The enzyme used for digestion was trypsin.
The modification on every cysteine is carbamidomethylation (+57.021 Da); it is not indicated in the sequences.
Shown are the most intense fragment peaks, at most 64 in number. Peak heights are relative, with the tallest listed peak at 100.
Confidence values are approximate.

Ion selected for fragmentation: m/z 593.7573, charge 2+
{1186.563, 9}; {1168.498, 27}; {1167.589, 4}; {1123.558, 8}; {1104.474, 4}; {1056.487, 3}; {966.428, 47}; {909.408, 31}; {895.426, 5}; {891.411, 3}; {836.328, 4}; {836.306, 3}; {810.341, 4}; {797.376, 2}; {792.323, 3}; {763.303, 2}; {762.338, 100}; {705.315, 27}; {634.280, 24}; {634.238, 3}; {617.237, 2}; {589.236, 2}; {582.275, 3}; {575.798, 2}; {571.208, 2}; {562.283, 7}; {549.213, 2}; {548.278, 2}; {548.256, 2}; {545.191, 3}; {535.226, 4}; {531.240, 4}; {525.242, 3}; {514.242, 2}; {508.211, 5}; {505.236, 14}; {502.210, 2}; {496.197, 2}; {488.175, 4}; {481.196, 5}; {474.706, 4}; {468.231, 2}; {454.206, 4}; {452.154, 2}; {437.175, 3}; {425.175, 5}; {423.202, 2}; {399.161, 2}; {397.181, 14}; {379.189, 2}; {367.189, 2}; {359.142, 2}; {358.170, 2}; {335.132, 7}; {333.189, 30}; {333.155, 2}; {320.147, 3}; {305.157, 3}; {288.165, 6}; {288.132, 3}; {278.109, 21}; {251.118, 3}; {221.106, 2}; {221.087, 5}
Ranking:
  GYGFGAEGDWK 99%
Modified residues: none; Molecular formula: C55H71N13O17; Matched intensity: 65%; Observed mass: 1185.500 Da; Residues the ladder does not order: G1-Y2, G8-D9, W10-K11
Peak annotations: 333.19 y2+, 505.24 y4+, 634.28 y5+, 705.32 y6+, 762.34 y7+, 909.41 y8+, 966.43 y9+, 221.09 b2+, 278.11 b3+, 425.18 b4+, 891.41 y8-H2O+, 474.71 y9-H2O++, 535.23 b6-H2O+, 836.33 b9-H2O+, 397.18 a4+, 333.16 int GFGA, 488.18 int EGDW